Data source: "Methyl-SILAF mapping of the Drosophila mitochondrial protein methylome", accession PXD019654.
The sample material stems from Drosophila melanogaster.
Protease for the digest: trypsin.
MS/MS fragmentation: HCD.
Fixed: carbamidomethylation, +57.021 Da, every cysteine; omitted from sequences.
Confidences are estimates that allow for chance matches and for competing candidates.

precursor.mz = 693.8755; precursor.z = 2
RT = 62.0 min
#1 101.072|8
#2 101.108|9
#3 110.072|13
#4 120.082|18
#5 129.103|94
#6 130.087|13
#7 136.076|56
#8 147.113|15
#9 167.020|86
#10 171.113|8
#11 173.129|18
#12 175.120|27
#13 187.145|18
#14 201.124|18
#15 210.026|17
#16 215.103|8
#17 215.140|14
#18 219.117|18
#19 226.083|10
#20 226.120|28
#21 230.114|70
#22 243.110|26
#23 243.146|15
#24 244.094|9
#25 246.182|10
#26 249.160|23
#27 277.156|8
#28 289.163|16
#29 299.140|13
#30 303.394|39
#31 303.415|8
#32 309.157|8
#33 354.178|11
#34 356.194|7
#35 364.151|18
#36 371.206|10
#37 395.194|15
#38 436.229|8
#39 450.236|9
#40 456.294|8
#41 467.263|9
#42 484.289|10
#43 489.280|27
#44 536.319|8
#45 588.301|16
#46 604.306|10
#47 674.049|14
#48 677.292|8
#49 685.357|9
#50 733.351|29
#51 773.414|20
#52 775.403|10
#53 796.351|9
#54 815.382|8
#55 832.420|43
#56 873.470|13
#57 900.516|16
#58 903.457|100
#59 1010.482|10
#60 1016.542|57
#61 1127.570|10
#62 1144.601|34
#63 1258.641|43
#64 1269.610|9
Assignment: KNQIAVEDNSLR [very high]
Chemical formula: C57H99N19O21; Monoisotopic mass: 1385.7263 Da; Precursor error: +7.3 ppm; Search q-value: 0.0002; Organism: Drosophila melanogaster; Measured neutral mass: 1385.736 Da; Residues whose order the peaks leave open: N9-L11
Marked peaks:
* 101.072 = immonium Q
* 101.108 = a1
* 175.120 = y1
* 226.120 = b2-NH3
* 243.146 = b2
* 354.178 = b3-NH3
* 356.194 = NQI internal
* 371.206 = b3
* 456.294 = a4
* 467.263 = b4-NH3
* 484.289 = b4
* 489.280 = y4
* 604.306 = y5
* 685.357 = p-NH3++
* 733.351 = y6
* 832.420 = y7
* 903.457 = y8
* 1016.542 = y9
* 1127.570 = y10-NH3
* 1144.601 = y10
* 1258.641 = y11